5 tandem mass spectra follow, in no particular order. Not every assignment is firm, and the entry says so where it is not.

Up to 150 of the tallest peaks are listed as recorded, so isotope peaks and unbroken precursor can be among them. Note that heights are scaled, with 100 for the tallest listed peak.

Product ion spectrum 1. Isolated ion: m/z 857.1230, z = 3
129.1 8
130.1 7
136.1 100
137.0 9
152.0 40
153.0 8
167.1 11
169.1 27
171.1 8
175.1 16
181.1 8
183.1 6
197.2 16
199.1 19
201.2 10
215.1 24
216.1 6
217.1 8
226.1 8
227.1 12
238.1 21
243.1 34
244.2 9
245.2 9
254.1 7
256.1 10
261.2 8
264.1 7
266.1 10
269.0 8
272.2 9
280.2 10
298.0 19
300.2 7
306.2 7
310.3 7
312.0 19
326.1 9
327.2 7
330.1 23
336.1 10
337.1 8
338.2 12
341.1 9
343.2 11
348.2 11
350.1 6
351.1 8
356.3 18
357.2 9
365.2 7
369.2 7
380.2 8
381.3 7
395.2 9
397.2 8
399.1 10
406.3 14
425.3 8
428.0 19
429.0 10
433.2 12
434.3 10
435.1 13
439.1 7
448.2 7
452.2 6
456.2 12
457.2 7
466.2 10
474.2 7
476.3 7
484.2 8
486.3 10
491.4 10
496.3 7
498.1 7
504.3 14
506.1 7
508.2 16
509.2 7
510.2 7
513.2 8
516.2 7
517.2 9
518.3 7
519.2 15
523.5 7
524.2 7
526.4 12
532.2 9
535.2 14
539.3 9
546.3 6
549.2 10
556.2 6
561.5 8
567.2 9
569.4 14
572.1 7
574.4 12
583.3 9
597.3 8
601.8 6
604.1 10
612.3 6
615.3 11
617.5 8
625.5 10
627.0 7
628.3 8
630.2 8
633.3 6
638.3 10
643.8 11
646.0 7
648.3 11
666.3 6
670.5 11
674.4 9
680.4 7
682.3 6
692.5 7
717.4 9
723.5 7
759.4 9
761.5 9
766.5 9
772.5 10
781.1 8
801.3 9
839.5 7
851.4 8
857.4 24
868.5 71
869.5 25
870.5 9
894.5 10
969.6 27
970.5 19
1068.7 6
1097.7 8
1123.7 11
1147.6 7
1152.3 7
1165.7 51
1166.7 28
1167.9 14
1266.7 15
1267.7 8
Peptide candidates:
1) ELILSSEPS[+79.9663]PAVTPVTPTTLIAPR, 0.80
2) ELILSSEPSPAVT[+79.9663]PVTPTTLIAPR, 0.15
Localization is not certain.
Annotated peaks (top candidate): 175.1 is y1; 272.2 is y2; 343.2 is y3; 456.2 is y4; 569.4 is y5; 670.5 is y6; 868.5 is y8; 969.6 is y9; 1068.7 is y10; 1165.7 is y11; 1266.7 is y12; 243.1 is b2; 356.3 is b3; 556.2 is b5; 1147.6 is y11-18; 338.2 is b3-18; 215.1 is a2; 970.5 is y9 M+1; 1166.7 is y11 M+1; 1267.7 is y12 M+1

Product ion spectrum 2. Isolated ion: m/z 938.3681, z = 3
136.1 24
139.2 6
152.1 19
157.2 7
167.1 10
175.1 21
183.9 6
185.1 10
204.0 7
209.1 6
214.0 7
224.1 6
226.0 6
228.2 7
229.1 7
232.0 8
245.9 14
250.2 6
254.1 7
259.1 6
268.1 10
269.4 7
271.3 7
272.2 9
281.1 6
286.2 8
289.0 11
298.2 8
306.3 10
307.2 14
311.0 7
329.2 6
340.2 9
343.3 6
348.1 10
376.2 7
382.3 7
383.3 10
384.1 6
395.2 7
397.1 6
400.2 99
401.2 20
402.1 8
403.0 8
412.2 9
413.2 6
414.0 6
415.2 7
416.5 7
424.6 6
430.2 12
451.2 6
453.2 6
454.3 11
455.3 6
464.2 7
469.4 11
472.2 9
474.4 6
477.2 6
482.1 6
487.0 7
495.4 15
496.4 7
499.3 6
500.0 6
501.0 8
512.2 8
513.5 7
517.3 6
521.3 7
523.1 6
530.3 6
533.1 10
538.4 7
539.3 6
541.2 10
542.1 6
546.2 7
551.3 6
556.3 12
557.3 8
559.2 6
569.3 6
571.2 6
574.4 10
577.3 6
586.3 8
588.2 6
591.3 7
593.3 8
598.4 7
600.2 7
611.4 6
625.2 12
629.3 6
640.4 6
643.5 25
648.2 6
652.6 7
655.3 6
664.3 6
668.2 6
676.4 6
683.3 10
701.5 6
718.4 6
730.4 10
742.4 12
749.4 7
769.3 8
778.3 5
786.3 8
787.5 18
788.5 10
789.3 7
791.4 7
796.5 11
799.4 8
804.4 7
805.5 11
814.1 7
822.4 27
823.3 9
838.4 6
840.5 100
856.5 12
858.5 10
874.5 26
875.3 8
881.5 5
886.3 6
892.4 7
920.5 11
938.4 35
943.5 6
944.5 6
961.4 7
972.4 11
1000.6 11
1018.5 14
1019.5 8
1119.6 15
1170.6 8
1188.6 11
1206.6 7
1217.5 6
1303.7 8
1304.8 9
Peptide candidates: no reliable match

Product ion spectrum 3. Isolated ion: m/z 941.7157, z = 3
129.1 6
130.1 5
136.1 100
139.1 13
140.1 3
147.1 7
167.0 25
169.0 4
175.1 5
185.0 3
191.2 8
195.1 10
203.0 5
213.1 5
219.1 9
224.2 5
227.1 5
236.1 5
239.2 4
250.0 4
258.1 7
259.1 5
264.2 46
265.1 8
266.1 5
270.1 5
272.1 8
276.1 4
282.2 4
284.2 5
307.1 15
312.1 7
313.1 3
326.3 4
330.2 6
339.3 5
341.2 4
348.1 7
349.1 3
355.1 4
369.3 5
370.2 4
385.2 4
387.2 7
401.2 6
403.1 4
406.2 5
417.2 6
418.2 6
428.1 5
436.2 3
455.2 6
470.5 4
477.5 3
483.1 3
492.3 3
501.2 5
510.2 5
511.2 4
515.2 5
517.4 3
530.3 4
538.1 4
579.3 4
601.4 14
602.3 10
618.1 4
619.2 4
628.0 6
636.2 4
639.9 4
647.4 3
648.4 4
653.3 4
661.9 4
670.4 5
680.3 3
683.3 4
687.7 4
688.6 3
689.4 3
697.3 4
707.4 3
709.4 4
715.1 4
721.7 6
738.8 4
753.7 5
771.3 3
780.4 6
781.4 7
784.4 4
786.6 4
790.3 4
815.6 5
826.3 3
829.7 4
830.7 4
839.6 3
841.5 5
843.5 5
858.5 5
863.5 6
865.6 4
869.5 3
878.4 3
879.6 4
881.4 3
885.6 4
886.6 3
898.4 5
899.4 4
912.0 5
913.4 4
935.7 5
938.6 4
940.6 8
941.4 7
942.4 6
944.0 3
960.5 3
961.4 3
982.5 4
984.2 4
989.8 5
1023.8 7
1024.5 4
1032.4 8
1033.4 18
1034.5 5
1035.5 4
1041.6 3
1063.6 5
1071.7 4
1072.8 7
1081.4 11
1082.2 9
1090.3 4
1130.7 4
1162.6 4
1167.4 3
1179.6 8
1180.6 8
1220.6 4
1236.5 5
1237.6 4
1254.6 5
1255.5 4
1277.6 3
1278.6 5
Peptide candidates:
1) MAS[+79.9663]PPPSGPPS[+79.9663]AAHTPFHQS[+79.9663]PVEEK, 0.55
2) MAS[+79.9663]PPPSGPPSAAHT[+79.9663]PFHQS[+79.9663]PVEEK, 0.30
3) MAS[+79.9663]PPPS[+79.9663]GPPSAAHTPFHQS[+79.9663]PVEEK, 0.05
Localization is not certain.
Annotated peaks (top candidate): 147.1 is y1; 601.4 is y5; 1033.4 is y8; 1277.6 is y10; 670.4 is y6-98; 272.1 is b3-98; 1034.5 is y8 M+1

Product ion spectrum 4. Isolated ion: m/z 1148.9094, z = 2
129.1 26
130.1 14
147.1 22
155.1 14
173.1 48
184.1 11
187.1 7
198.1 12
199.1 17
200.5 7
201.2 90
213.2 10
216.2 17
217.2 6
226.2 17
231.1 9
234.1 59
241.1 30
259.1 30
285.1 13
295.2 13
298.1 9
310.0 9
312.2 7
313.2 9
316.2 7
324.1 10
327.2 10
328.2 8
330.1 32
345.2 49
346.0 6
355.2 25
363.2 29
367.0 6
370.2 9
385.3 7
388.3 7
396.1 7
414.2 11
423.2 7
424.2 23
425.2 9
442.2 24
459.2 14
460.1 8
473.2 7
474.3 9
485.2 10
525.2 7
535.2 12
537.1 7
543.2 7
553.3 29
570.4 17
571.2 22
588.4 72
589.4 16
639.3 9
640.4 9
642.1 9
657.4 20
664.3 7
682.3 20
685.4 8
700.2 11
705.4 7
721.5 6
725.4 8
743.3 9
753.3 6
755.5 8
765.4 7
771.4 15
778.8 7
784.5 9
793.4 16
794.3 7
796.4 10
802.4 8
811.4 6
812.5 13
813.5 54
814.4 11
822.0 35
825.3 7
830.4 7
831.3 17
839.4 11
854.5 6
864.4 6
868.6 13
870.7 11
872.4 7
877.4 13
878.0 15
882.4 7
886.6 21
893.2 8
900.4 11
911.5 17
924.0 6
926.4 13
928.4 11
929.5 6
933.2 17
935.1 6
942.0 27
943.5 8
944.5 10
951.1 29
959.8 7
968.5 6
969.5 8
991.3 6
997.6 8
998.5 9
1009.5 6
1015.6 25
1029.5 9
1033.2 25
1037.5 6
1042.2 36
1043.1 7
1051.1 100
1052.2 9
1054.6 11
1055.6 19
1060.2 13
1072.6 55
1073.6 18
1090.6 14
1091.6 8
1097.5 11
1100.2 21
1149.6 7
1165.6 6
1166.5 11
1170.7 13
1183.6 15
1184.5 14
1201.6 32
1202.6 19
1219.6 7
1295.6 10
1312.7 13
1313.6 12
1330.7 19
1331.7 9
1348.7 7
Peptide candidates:
1) AEEEGGS[+79.9663]EEEGSDRS[+79.9663]PQESK, 0.85
2) AEEEGGS[+79.9663]EEEGS[+79.9663]DRSPQESK, 0.10
Localization is not certain.
Annotated peaks (top candidate): 147.1 is y1; 234.1 is y2; 363.2 is y3; 588.4 is y5; 911.5 is y7; 201.2 is b2; 330.1 is b3; 459.2 is b4; 129.1 is y1-18; 345.2 is y3-18; 473.2 is y4-18; 570.4 is y5-18; 657.4 is y6-98; 813.5 is y7-98; 928.4 is y8-98; 1009.5 is y8-17; 1072.6 is y10-98; 1201.6 is y11-98; 312.2 is b3-18; 771.4 is b8-98; 900.4 is b9-98; 1029.5 is b10-98; 173.1 is a2; 1100.2 is parent-98^2+; 589.4 is y5 M+1; 814.4 is y7-98 M+1; 929.5 is y8-98 M+1; 1073.6 is y10-98 M+1; 1202.6 is y11-98 M+1

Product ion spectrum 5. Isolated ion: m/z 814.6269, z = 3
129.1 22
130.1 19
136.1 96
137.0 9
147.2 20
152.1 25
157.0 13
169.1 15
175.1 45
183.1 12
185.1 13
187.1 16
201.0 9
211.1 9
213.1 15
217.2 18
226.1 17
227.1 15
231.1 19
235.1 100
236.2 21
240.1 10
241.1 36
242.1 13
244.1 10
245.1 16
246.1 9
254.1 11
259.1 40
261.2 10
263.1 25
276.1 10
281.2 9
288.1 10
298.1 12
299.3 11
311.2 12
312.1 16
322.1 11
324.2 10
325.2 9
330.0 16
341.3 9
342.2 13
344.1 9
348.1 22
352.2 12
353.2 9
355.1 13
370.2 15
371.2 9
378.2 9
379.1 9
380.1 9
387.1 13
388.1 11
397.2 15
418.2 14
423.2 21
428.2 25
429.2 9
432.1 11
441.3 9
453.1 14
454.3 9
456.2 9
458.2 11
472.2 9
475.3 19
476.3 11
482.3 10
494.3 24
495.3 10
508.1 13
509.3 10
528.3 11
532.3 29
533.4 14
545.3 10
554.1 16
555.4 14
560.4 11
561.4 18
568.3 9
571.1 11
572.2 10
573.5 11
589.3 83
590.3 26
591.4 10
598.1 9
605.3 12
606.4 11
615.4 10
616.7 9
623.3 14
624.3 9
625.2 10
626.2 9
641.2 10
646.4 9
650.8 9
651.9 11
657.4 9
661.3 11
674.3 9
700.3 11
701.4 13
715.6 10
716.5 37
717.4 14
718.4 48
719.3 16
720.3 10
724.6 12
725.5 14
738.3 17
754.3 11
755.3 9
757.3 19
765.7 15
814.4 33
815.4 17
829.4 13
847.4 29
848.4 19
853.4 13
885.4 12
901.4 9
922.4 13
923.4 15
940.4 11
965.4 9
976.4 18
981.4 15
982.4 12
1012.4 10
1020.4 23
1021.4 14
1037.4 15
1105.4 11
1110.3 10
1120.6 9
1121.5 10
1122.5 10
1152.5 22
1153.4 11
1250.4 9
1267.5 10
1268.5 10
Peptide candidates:
1) AGPLGGS[+79.9663]S[+79.9663]YEEEEEEEGGGGGER, 0.70
2) AGPLGGSS[+79.9663]Y[+79.9663]EEEEEEEGGGGGER, 0.15
3) AGPLGGS[+79.9663]SY[+79.9663]EEEEEEEGGGGGER, 0.15
Localization is not certain.
Annotated peaks (top candidate): 175.1 is y1; 418.2 is y4; 475.3 is y5; 532.3 is y6; 589.3 is y7; 718.4 is y8; 847.4 is y9; 976.4 is y10; 1105.4 is y11; 129.1 is b2; 226.1 is b3; 458.2 is y5-17; 700.3 is y8-18; 701.4 is y8-17; 829.4 is y9-18; 378.2 is b5-18; 981.4 is b10-98; 136.1 is Imm-Y; 590.3 is y7 M+1; 719.3 is y8 M+1; 848.4 is y9 M+1

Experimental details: Sample organism: Mus musculus. What were the spectra measured on? Orbitrap Fusion Lumos. Fragment m/z values are accurate only to about 0.5.